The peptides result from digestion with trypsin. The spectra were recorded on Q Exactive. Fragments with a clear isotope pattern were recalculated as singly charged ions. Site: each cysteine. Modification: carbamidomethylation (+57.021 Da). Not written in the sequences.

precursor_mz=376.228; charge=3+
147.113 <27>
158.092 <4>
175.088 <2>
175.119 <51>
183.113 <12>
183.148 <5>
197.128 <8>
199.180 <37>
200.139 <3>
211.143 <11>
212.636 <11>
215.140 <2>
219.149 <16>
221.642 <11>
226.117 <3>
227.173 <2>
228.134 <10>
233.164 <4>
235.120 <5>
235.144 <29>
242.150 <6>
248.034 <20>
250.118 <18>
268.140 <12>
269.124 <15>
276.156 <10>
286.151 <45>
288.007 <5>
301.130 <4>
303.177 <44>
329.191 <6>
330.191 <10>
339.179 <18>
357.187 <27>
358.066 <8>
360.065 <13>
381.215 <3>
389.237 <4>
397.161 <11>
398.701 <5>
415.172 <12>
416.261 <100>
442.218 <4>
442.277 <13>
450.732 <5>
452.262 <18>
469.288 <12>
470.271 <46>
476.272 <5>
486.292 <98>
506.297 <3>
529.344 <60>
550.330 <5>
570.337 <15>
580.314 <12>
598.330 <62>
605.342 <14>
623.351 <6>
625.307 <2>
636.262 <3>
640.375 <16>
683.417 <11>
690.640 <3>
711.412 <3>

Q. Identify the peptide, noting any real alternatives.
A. ERALQILQR - 0.99

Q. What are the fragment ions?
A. 416.261: y3; 598.330: b5; 529.344: y4; 175.119: y1; 470.271: b4; 286.151: b2; 303.177: y2; 199.180: IL-CO internal; 357.187: b3; 339.179: b3-H2O; 452.262: b4-H2O; 640.375: y5-NH3; 570.337: a5; 269.124: b2-NH3; 442.277: a4; 268.140: b2-H2O; 469.288: RALQ internal; 580.314: b5-H2O; 683.417: a6; 329.191: a3; 242.150: LQ internal; 158.092: y1-NH3; 711.412: b6; 227.173: IL internal